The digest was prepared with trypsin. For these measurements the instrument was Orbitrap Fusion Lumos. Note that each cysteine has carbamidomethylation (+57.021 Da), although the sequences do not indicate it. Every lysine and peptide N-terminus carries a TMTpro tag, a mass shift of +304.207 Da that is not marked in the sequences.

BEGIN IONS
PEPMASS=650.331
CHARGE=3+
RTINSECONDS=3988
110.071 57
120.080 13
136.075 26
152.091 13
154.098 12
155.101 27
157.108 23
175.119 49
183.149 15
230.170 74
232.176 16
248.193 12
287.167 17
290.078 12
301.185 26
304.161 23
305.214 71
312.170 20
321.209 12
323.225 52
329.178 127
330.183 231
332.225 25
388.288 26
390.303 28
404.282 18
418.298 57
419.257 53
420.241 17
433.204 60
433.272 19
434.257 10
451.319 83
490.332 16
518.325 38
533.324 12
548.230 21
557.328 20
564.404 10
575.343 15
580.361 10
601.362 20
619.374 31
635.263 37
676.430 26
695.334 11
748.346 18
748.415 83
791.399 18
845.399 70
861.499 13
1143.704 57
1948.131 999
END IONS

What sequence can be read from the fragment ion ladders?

The neutral mass of the precursor (m/z 650.331, 3+) is 1947.971 Da.

y ladder (C-terminus first), start = water + proton (19.018):
y1 175.119: +156.101 = R
y2 304.161: +129.042 = E
y3 433.204: +129.043 = E
y4 548.230: +115.026 = a mass that would fit D
y5 635.263: +87.033 = S
y6 748.346: +113.083 = L/I
y7 845.399: +97.053 = P
From the last y ion up to MH+: 1103.58 = an unassigned stretch

b series, reading in from the N-terminus, initial value a proton (1.007):
b1 419.257: +418.250 = N with the terminal +304.21
b2 518.325: +99.068 = V
b3 619.374: +101.049 = T
b4 748.415: +129.041 = E
b5 861.499: +113.084 = L/I

From b 861.499, y 845.399 and the neutral mass: 243.09 = a gap that could be D + Q, or E + N, or G + W

Reading, N- to C-terminus: NVTEL<243.09>PLS<115.026>EER (unresolved stretches are given as masses). L is written for L/I.

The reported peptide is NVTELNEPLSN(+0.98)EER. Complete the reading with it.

NE weighs 243.086, for the gap of 243.09.
N(+0.98) weighs 115.027, for the gap of 115.026.
Calculated mass 1947.971 Da; observed 1947.971 Da.

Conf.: near certain, 99%
Fragment annotation:
175.12  y1
304.16  y2
433.20  y3
548.23  y4
635.26  y5
748.35  y6
845.40  y7
419.26  b1
518.33  b2
619.37  b3
748.42  b4
861.50  b5
157.11  y1-18
601.36  b3-18
490.33  a2
305.21  tag ion